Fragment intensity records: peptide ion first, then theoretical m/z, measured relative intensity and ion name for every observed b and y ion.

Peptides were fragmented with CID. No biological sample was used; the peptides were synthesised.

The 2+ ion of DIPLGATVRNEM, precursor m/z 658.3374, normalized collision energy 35
229.118,0.01 "b2"
326.171,0.01 "b3"
393.144,0.02 "y3"
439.255,0.02 "b4"
496.277,0.02 "b5"
519.291,0.01 "b10²⁺"
544.282,1.00 "y10²⁺"
549.245,0.08 "y4"
567.314,0.05 "b6"
583.812,0.09 "b11²⁺"
600.824,0.02 "y11²⁺"
648.313,0.03 "y5"
668.361,0.02 "b7"
749.361,0.10 "y6"
767.430,0.03 "b8"
820.398,0.03 "y7"
877.420,0.10 "y8"
923.531,0.05 "b9"
990.504,0.01 "y9"
1037.574,0.01 "b10"
1087.556,0.07 "y10"
1166.616,0.02 "b11"

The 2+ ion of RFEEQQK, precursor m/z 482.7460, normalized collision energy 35
147.113,0.16 "y1"
275.171,0.15 "y2"
281.635,0.03 "b4²⁺"
304.177,0.20 "b2"
331.161,0.05 "y5²⁺"
345.664,0.05 "b5²⁺"
403.230,0.27 "y3"
404.695,0.92 "y6²⁺"
409.693,0.09 "b6²⁺"
433.219,0.66 "b3"
532.273,0.30 "y4"
562.262,1.00 "b4"
661.315,0.02 "y5"
690.321,0.82 "b5"
808.384,0.20 "y6"
818.379,0.96 "b6"

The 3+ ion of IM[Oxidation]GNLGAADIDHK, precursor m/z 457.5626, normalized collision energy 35
147.113,0.02 "y1"
256.645,0.08 "y4²⁺"
261.127,0.07 "b2"
284.172,0.10 "y2"
314.158,0.09 "y5²⁺"
349.677,0.33 "y6²⁺"
385.196,0.15 "y7²⁺"
399.199,0.11 "y3"
413.706,0.13 "y8²⁺"
432.191,0.14 "b4"
470.248,0.03 "y9²⁺"
512.283,0.15 "y4"
527.270,0.02 "y10²⁺"
545.275,0.06 "b5"
555.781,0.78 "y11²⁺"
602.297,0.18 "b6"
612.788,0.07 "b12²⁺"
627.310,0.35 "y5"
629.298,1.00 "y12²⁺"
673.334,0.15 "b7"
698.347,0.27 "y6"
744.371,0.01 "b8"
769.384,0.10 "y7"
826.405,0.08 "y8"
859.398,0.07 "b9"

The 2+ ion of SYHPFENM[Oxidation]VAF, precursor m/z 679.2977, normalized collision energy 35
237.123,0.06 "y2"
336.192,0.01 "y3"
388.162,0.02 "b3"
511.705,0.06 "b8²⁺"
561.240,0.23 "b9²⁺"
597.270,1.00 "y5"
632.283,0.02 "b5"
635.782,0.02 "y10²⁺"
761.325,0.04 "b6"
875.368,0.02 "b7"
970.434,0.02 "y8"
1022.404,0.05 "b8"
1121.472,0.15 "b9"
1192.509,0.05 "b10"